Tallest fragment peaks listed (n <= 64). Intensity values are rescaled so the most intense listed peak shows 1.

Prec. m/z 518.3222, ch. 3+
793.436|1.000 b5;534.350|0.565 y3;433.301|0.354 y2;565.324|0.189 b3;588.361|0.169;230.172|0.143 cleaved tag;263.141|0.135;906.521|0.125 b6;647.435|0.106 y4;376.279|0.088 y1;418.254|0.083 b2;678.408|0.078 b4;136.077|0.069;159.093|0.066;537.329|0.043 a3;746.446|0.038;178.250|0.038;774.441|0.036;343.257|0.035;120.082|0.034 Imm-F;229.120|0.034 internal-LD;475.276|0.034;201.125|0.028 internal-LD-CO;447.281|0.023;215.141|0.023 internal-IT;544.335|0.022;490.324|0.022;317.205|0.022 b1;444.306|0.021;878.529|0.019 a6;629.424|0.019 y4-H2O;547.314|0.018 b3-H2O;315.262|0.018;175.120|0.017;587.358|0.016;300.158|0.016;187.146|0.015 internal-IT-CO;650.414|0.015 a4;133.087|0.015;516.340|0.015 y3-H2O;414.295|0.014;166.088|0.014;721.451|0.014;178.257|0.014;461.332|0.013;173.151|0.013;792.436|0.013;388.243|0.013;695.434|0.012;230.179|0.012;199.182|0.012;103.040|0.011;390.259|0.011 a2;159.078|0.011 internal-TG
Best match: [+229.1629]-STFLDIITGK[+229.1629]
How sure: 0.99
Precursor mass error: +10.9 ppm
Matched intensity: 76%
Bond coverage: 9 of 9
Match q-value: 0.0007
Protein: ABC transporter related (Dhaf_3134, B8G096)
Taxon: Desulfitobacterium hafniense

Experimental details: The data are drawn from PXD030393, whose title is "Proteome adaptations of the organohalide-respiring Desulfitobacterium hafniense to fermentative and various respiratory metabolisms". This one is from Desulfitobacterium hafniense DCB-2. Proteolytic enzyme: trypsin. Instrument and fragmentation method: Orbitrap Fusion Lumos, HCD.